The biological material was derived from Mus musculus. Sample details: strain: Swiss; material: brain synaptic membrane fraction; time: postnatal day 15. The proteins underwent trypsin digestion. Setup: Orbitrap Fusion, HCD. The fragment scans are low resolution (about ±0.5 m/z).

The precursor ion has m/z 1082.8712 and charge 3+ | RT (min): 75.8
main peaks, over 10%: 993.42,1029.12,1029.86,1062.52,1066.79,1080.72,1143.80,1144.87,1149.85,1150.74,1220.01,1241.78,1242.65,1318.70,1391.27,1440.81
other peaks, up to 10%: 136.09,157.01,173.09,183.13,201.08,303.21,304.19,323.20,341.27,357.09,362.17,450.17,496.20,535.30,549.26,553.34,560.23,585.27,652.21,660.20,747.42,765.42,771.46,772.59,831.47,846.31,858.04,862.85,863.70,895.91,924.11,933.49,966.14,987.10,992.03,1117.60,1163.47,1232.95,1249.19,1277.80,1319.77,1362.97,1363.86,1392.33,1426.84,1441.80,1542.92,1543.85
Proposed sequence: VLGPPTSIPPKPPGPVTMDSESEEMLAADQR
Certainty: 0.90
Chemical formula: C140H228N36O48S2
Calculated mass: 3245.5948 Da
Matched intensity: 46%
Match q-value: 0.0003
Neutral mass: 3245.592 Da
Order not shown by the fragments: V1-G3, P5-I8, P10-K11, P12-E21, E24-L26, A27-D29, Q30-R31
Assigned peaks: y2+ at 303.21 | y5+ at 560.23 | b8+ at 765.42 | b9+ at 862.85 | b9+ isotope at 863.70 | y8+ at 933.49 | y28+++ at 993.42 | y9+ at 1062.52 | y20++ at 1080.72 | y10+ at 1149.85 | y10+ isotope at 1150.74 | y23-H2O++ at 1232.95 | y23++ at 1241.78 | y27++ at 1440.81